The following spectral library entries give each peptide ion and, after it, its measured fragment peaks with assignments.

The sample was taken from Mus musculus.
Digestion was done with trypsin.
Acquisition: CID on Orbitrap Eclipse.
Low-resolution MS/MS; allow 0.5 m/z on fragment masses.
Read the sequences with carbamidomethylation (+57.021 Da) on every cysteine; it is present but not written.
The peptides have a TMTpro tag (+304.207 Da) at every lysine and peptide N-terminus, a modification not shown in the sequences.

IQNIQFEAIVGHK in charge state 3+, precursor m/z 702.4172
323.30[10] (y(3) 2+) | 387.18[7] | 451.26[26] (y(1)) |
452.32[7] (y(1) isotope) | 508.40[41] | 524.76[11] (b(6) 2+) |
573.00[6] | 588.30[15] (y(2)) | 589.35[22] (b(7) 2+) |
597.65[11] | 603.06[11] (y(8) 2+) | 605.27[14] |
615.46[8] | 618.94[10] | 624.81[16] (b(8) 2+) |
634.66[10] | 643.89[10] | 644.73[8] |
645.34[34] (y(3)) | 646.02[7] | 646.64[10] |
660.11[8] | 663.03[16] | 664.74[7] |
668.41[11] | 672.63[6] | 674.30[17] |
679.11[21] | 681.22[12] (b(9) 2+) | 683.84[100] |
685.05[16] | 688.15[24] | 689.53[11] |
691.12[12] | 693.48[28] | 723.38[8] (y(10) 2+) |
726.90[7] | 744.52[15] (y(4)) | 763.33[12] |
769.23[7] | 773.49[16] (b(4)) | 792.44[8] |
796.37[20] | 797.19[13] | 821.73[7] |
823.11[8] | 828.43[6] (b(12) 2+) | 832.32[7] |
837.56[7] | 845.67[16] | 883.35[14] |
884.75[8] | 901.49[19] (b(5)) | 902.55[7] (b(5) isotope) |
918.99[6] | 951.38[12] | 972.60[13] |
973.29[14] | 974.24[7] | 975.03[18] |
975.78[16] | 1243.63[8] | 1248.77[12] (b(8)) |
1249.68[10] (b(8) isotope)
Estimated confidence: 0.99

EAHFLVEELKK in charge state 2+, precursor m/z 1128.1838
505.47[55] (b(2)) | 604.31[30] | 642.37[23] (b(3)) |
703.26[50] | 755.82[31] | 761.46[25] (a(4)) |
789.28[31] (b(4)) | 883.43[30] (y(2)) | 902.41[37] (b(5)) |
903.43[98] | 915.23[26] | 957.05[24] |
984.65[30] | 993.71[24] | 996.82[40] (y(3)) |
997.76[28] (y(3) isotope) | 1001.51[44] (b(6)) | 1002.59[26] (b(6) isotope) |
1014.34[35] | 1021.28[36] | 1028.52[39] |
1037.40[22] | 1050.13[30] | 1067.59[22] |
1080.33[23] | 1085.49[24] | 1086.49[23] |
1090.94[54] | 1092.09[35] | 1096.65[50] |
1097.69[28] | 1100.20[21] | 1101.15[28] |
1106.37[62] | 1110.71[55] | 1111.45[30] |
1112.14[40] | 1114.65[23] | 1163.17[24] |
1254.87[68] (y(5)) | 1255.84[43] (y(5) isotope) | 1260.78[55] |
1278.29[29] | 1345.45[28] | 1354.01[40] (y(6)) |
1354.80[53] (b(9)-H2O) | 1355.45[21] | 1362.25[29] |
1372.70[39] (b(9)) | 1373.73[40] (b(9) isotope) | 1388.25[22] |
1417.87[30] | 1439.63[27] | 1442.18[27] |
1445.83[25] | 1446.56[21] | 1467.91[49] |
1553.52[59] | 1606.62[24] | 1612.22[49] |
1614.70[78] | 1751.94[100] | 1805.90[66] |
1823.13[63]
Estimated confidence: 0.99